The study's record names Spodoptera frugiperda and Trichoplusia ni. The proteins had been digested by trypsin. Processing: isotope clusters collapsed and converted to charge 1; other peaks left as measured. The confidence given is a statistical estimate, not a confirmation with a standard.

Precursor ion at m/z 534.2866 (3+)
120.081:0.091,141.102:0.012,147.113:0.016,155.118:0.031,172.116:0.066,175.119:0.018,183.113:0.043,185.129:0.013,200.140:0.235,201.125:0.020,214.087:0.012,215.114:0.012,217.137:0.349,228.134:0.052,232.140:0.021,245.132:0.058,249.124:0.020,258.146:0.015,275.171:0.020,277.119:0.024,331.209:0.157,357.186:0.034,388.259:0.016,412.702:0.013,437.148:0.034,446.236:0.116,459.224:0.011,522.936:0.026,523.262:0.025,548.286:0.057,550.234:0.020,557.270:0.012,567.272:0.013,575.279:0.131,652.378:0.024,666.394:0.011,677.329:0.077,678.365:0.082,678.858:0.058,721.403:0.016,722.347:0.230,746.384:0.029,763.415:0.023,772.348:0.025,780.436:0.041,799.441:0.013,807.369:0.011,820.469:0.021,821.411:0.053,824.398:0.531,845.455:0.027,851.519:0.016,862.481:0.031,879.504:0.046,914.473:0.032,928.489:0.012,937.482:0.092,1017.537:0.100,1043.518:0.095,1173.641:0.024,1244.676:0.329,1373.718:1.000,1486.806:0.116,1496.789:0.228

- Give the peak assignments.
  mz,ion
175.119,y1 +R
232.140,y2 +G
331.209,y3 +V
446.236,y4 +D
575.279,y5 +E
722.347,y6 +F
821.411,y7 +V
1017.537,y9 +PV
1173.641,y10 +R
1244.676,y11 +A
1373.718,y12 +E
1486.806,y13 +L
228.134,b2 +NL
780.436,b7
879.504,b8 +V
215.114,y2-NH3
557.270,y5-H2O
763.415,b7-NH3
862.481,b8-NH3
200.140,a2
249.124,int FE-CO
277.119,int FE
357.186,int EAR
120.081,imm. F

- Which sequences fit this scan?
  * NLEARPVVFEDVGR (confidence 99%)

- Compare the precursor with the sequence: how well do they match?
  Expected m/z 534.2862; deviation +0.7 ppm.

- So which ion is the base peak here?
  m/z 1373.718: y12, the last 12 residues (EARPVVFEDVGR), charge 1+.

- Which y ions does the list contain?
  y1, y2, y3, y4, y5, y6, y7, y9, y10, y11, y12 and y13.